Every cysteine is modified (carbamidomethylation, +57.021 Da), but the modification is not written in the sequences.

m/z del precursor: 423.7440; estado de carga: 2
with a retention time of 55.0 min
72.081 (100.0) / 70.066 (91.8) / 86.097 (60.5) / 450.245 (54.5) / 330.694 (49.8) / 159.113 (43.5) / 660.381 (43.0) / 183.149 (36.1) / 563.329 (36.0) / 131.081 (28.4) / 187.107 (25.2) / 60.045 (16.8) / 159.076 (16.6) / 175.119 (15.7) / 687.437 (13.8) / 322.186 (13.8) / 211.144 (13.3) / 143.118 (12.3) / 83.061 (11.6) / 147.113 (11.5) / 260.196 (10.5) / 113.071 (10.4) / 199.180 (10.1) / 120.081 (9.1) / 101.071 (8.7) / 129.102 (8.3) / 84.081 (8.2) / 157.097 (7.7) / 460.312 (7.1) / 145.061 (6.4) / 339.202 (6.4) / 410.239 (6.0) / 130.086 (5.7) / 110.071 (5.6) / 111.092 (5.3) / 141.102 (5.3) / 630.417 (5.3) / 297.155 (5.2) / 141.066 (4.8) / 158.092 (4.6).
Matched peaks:
| m/z | ion |
|---|---|
| 175.12 | y1 +R |
| 322.19 | y2 +F |
| 450.25 | y3 +Q |
| 563.33 | y4 +L |
| 660.38 | y5 +P |
| 330.69 | y5++ |
| 187.11 | b2 +VS |
| 158.09 | y1-NH3 |
| 159.11 | a2 |
| 183.15 | internal-PL-CO |
| 211.14 | internal-PL |
| 339.20 | internal-PLQ |
| 60.05 | imm(S) |
| 70.07 | imm(P) |
| 72.08 | imm(V) |
| 86.10 | imm(L/I) |
| 101.07 | imm(Q) |
| 120.08 | imm(F) |
Peptide call: VSPLQFR (0.98)
Theoretical neutral mass: 845.4759 Da
Precursor error: -2.9 ppm
Intensity explained: 75%
Bonds covered: 5 of 6
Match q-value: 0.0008
Protein: Coatomer subunit alpha (copa, A0A8C4DT67)
Precursor neutral mass: 845.473 Da

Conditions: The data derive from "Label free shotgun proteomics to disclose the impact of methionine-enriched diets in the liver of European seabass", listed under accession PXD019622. Material from Dicentrarchus labrax was analysed. Sample conditions: material: liver; time: 85 days of feeding. Proteolytic enzyme: trypsin. Spectrometer: Q Exactive.